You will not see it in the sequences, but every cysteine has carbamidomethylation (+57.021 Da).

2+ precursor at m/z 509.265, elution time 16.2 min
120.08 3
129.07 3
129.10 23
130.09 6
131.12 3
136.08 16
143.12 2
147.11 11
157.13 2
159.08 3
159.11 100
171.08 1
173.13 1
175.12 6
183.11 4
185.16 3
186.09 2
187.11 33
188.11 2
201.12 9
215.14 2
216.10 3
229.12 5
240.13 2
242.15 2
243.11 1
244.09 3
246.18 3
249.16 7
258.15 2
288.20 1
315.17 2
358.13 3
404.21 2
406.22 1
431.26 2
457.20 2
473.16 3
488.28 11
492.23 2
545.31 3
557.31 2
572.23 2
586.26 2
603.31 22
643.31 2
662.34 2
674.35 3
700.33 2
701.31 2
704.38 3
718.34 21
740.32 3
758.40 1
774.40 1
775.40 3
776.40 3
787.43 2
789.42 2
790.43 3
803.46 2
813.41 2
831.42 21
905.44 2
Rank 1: SVLDN(+0.98)GGQVK
ID confidence: very strong, 99%
Modifications: deamidation on N5 | Elemental formula: C42H72N12O17 | Intensity explained: 70% | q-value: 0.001 | Residues whose order the peaks leave open: S1-V2, G7-Q8
Identified fragments: 129.10 [y1-H2O], 130.09 [y1-NH3], 147.11 [y1], 159.11 [a2], 186.09 [internal GQ], 187.11 [b2], 188.11 [b2 iso1], 201.12 [internal LD-CO], 229.12 [internal LD], 243.11 [internal GGQ], 246.18 [y2], 358.13 [internal N(+0.98)GGQ], 431.26 [y4], 488.28 [y5], 603.31 [y6], 700.33 [y7-H2O], 701.31 [y7-NH3], 718.34 [y7], 813.41 [y8-H2O], 831.42 [y8]

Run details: The sample was digested using trypsin. Run on Q Exactive HF, fragmented with HCD.